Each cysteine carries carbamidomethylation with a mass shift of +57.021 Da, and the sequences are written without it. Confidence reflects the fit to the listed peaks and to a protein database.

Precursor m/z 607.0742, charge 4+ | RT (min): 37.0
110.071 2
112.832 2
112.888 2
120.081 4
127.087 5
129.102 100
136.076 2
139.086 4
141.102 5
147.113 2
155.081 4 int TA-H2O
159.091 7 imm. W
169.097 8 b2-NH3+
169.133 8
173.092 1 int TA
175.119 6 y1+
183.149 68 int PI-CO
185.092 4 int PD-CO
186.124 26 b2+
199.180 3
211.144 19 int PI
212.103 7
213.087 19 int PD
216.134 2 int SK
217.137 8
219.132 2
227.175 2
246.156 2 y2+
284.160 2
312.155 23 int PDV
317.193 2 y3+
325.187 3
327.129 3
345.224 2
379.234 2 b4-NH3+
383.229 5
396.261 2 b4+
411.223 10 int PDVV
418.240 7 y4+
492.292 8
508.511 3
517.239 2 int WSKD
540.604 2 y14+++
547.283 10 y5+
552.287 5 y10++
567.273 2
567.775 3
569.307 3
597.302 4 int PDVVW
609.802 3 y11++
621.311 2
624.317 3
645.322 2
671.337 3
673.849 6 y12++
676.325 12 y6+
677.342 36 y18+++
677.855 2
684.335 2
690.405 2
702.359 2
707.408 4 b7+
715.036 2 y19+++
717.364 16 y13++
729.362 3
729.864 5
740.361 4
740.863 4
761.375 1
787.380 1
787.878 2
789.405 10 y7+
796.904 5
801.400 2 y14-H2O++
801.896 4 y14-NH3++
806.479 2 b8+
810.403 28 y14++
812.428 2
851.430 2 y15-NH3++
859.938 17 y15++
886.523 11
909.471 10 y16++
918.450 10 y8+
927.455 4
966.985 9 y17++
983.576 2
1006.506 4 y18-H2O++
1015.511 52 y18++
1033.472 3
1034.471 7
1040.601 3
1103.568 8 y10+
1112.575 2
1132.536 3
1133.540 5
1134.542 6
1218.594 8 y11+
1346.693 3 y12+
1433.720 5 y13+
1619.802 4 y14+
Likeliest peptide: GKPIPDVVWSKDGKELEETAAR [firm, 99%]
Formula: C107H173N29O35
Calculated mass: 2424.2649 Da
Bonds covered: 19 of 21
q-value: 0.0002
Source protein: Titin (TTN, Q8WZ42)
Position in protein: 25660-25681
Protein's organism: Homo sapiens
Residues whose order the peaks leave open: G1-K2, G13-K14
Likely co-fragmented peptide: IMDPNIVGSEHYDVAR (3+), giving y3+ 345.224, b6+ 684.335, b9+ 927.455, y9+ 1033.472, y10+ 1132.536

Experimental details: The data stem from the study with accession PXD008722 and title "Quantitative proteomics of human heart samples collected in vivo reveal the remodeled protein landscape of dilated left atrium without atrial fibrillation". organism=Homo sapiens. Digestion enzyme: trypsin. The peptide ions were fragmented by HCD; the mass spectrometer was Q Exactive.